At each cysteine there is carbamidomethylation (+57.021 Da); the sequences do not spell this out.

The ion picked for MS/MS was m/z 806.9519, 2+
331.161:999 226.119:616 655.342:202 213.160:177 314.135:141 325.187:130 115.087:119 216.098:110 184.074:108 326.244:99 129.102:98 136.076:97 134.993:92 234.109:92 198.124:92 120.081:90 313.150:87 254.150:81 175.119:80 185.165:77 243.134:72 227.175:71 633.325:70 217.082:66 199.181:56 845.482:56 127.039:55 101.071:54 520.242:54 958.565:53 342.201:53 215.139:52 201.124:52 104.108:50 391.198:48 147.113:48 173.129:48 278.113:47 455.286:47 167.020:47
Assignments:
imm Q	101.071
imm Y	136.076
a2	185.165
int PQ-CO	198.124
int LI-CO	199.181
b2	213.160
int LE-CO	215.139
y2-H2O	216.098
y2-NH3	217.082
int PQ	226.119
int LI	227.175
y2	234.109
int LE	243.134
int PVG	254.150
int YN	278.113
y3-H2O	313.150
y3-NH3	314.135
int NIP	325.187
b3	326.244
y3	331.161
int YNI	391.198
int LEYN	520.242
y7	655.342
b7	845.482
b8	958.565
Suggested sequence: VLILEYNIPVGAPQS, highly likely
Mods: none | Calculated monoisotopic mass: 1611.8872 Da | Mass error: +1.3 ppm | Matched intensity: 77% | Protein's organism: Macrostomum lignano | Cleavage: one end was not made by the enzyme | Order taken from the database: V1-L2, L4-N7, P9-A12, Q14-S15

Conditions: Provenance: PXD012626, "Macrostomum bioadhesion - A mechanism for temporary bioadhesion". Sample source (organism): Macrostomum lignano. Experimental condition: strain: DV1. The enzyme used for digestion was trypsin. Instrument = Q Exactive; fragmentation = HCD.